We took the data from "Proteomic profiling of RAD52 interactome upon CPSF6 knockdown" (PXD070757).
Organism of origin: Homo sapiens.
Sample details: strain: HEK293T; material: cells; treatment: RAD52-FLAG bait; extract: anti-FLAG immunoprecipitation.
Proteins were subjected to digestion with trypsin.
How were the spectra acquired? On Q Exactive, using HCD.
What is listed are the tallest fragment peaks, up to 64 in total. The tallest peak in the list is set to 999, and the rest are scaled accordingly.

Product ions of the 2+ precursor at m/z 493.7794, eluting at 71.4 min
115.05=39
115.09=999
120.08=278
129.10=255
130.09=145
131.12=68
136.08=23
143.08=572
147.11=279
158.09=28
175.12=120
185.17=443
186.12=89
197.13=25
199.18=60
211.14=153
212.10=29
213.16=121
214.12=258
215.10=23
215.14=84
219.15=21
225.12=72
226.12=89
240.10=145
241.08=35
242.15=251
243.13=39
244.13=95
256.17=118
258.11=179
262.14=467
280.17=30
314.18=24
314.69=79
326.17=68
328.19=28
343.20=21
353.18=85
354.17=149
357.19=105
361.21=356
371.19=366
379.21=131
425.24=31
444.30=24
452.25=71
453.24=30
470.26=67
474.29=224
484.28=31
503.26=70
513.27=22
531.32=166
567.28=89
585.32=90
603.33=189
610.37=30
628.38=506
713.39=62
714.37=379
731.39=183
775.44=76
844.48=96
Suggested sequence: [+43.0058]-VIQEIVDK
ID confidence: 0.90
Elemental formula: C43H75N11O15; Calculated mass: 985.5444 Da; Matched intensity: 70%; Bond coverage: 7 of 7; Precursor neutral mass: 985.544 Da; Residues the ladder does not order: none
Matched peaks: {"115.09": "a1", "129.10": "y1-18", "130.09": "y1-17", "143.08": "b1", "147.11": "y1", "185.17": "int IV-28", "213.16": "int IV", "215.10": "int VD", "215.14": "int EI-28", "225.12": "int EI-18", "240.10": "int QE-18", "242.15": "int IQ", "243.13": "int EI", "244.13": "y2-18", "256.17": "b2", "258.11": "int QE", "262.14": "y2", "328.19": "int IVD", "343.20": "y3-18", "353.18": "int IQE-18", "357.19": "y6-18^2", "361.21": "y3", "371.19": "int IQE", "470.26": "int QEIV", "474.29": "y4", "484.28": "int IQEI", "513.27": "b4", "585.32": "y5-18", "603.33": "y5", "713.39": "y6-18", "714.37": "y6-17", "731.39": "y6", "844.48": "y7"}